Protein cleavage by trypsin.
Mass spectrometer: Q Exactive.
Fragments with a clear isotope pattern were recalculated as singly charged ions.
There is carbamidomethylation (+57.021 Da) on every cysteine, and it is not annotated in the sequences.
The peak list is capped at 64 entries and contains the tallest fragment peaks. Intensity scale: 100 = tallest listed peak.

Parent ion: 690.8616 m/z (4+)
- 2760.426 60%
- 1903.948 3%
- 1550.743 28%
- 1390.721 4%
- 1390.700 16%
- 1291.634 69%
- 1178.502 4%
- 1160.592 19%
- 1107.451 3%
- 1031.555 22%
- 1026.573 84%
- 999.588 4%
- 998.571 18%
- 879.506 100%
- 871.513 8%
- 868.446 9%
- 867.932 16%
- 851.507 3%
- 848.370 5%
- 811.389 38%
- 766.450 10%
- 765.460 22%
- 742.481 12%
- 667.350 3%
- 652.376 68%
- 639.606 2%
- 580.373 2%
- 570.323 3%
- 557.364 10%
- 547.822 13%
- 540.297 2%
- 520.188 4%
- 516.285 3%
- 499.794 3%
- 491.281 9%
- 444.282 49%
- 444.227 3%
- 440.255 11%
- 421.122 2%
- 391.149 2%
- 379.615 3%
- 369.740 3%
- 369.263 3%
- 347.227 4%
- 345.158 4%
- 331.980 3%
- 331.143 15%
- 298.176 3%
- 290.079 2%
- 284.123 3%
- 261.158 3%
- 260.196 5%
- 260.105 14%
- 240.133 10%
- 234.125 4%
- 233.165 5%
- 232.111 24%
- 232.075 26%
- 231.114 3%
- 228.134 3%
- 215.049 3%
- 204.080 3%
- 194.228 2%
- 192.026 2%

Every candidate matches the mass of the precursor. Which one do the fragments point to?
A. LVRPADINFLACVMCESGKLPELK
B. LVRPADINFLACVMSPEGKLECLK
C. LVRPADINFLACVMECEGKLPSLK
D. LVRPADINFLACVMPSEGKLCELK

C - LVRPADINFLACVMECEGKLPSLK.

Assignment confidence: firm, 99%
Labelled peaks:
m/z 879.506: b8
m/z 1026.573: b9
m/z 1291.634: y11
m/z 652.376: b6
m/z 2760.426: prec
m/z 444.282: y4
m/z 811.389: y14²⁺
m/z 1550.743: y13
m/z 232.075: AC internal
m/z 232.111: CV-CO internal
m/z 1031.555: y9
m/z 765.460: b7
m/z 1160.592: y10
m/z 998.571: a9
m/z 867.932: y15²⁺
m/z 1390.700: y12
m/z 331.143: ACV internal
m/z 260.105: CV internal
m/z 742.481: y7
m/z 440.255: b8²⁺
m/z 557.364: y5
m/z 871.513: y8
m/z 233.165: FL-CO internal
m/z 260.196: y2
m/z 345.158: LAC internal
m/z 347.227: y3
m/z 520.188: CVME internal
m/z 284.123: PAD internal
m/z 204.080: AC-CO internal
m/z 369.263: b3
m/z 298.176: LPS internal
m/z 570.323: b10²⁺
m/z 231.114: VM internal
m/z 851.507: a8
m/z 444.227: LACV internal
m/z 261.158: FL internal
m/z 228.134: IN internal
m/z 516.285: y9²⁺
m/z 391.149: CVM internal
m/z 290.079: EC internal
m/z 421.122: MEC internal